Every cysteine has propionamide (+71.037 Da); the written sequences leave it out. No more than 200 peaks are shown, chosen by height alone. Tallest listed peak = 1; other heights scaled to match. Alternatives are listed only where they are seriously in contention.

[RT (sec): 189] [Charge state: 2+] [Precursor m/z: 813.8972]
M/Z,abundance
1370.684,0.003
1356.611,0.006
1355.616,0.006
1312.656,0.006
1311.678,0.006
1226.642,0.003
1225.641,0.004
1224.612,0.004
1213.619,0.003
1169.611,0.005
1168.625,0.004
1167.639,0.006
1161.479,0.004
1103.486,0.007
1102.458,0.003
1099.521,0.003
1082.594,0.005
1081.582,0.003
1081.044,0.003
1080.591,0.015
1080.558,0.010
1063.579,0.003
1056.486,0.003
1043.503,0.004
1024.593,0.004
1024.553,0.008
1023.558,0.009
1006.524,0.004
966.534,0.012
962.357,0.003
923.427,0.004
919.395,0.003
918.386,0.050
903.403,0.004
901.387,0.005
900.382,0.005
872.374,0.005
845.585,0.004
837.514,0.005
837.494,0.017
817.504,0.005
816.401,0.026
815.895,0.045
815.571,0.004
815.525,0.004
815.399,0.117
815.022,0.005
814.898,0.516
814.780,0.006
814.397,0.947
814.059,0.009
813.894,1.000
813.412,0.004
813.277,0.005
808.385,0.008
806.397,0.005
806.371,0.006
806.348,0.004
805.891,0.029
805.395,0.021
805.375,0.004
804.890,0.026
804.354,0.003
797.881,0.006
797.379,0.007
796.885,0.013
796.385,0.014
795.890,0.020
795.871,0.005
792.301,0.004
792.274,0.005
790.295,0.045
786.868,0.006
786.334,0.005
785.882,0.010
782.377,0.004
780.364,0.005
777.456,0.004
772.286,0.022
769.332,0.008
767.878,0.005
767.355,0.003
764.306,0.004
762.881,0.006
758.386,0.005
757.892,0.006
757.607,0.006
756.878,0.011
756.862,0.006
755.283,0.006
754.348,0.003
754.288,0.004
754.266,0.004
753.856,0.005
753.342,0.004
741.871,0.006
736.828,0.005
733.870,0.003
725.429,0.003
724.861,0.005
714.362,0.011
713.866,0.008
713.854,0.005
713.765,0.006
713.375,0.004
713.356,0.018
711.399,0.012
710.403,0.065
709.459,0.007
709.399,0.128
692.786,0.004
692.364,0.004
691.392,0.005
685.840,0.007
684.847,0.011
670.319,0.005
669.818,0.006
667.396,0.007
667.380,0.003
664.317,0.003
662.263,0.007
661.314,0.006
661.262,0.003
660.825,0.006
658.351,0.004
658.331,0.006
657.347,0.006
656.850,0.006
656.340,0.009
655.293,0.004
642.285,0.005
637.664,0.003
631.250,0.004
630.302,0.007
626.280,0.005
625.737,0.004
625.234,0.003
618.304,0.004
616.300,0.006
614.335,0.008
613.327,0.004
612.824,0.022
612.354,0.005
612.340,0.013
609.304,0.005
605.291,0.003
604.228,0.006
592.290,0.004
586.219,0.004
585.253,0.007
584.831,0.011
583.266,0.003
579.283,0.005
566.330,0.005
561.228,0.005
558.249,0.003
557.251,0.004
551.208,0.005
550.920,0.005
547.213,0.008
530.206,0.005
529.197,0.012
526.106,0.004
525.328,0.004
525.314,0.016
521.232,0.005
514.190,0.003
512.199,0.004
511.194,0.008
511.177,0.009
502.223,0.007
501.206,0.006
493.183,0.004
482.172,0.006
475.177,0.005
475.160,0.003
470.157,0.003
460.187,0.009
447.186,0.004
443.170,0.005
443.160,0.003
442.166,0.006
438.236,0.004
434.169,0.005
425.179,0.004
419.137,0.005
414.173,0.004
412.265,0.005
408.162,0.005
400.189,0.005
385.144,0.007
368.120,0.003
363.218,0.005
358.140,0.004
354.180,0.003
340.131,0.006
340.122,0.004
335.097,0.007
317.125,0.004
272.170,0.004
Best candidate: GGSGGSGSGGEKPSGPVPR, 99%
Mods: none; Calculated mass: 1625.7758 Da; Precursor mass error: +2.5 ppm; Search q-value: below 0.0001; Protein's organism: Homo sapiens; Measured neutral mass: 1625.780 Da
Fragment ions:
272.170	y(2)
525.314	y(5)
612.340	y(6)
709.399	y(7)
837.494	y(8)
966.534	y(9)
1023.558	y(10)
1080.591	y(11)
1224.612	y(13)
612.824	y(13)++
1311.678	y(14)
656.340	y(14)++
684.847	y(15)++
713.356	y(16)++
756.878	y(17)++
460.187	b(7)
547.213	b(8)
604.228	b(9)
661.262	b(10)
790.295	b(11)
918.386	b(12)
1102.458	b(14)
1355.616	b(17)
691.392	y(7)-H2O
692.364	y(7)-NH3
1006.524	y(10)-NH3
385.144	b(6)-H2O
442.166	b(7)-H2O
529.197	b(8)-H2O
586.219	b(9)-H2O
772.286	b(11)-H2O
900.382	b(12)-H2O
804.890	parent-H2O++
805.375	parent-NH3++
813.894	parent++
438.236	int PSGPV
613.327	y(13)++ M+1
710.403	y(7) M+1
713.854	y(16)++ M+1
805.395	parent-H2O++ M+1
805.891	parent-H2O++ M+2
806.397	parent-H2O++ M+3
814.397	parent++ M+1
814.898	parent++ M+2
815.399	parent++ M+3
901.387	b(12)-H2O M+1
919.395	b(12) M+1
1024.553	y(10) M+1
1356.611	b(17) M+1

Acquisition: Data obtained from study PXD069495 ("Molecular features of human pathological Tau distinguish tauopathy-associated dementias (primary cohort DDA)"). The sample originates from Homo sapiens. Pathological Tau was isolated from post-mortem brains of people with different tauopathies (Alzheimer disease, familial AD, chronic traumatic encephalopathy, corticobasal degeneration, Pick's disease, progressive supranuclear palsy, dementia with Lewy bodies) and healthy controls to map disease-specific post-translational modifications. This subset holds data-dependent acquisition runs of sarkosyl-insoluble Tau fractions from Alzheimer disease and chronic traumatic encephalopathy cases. Sample details: material: cerebral cortex; clinical group: chronic traumatic encephalopathy; extract: sarkosyl-insoluble fraction. The proteins had been digested by trypsin. Recorded on timsTOF Pro.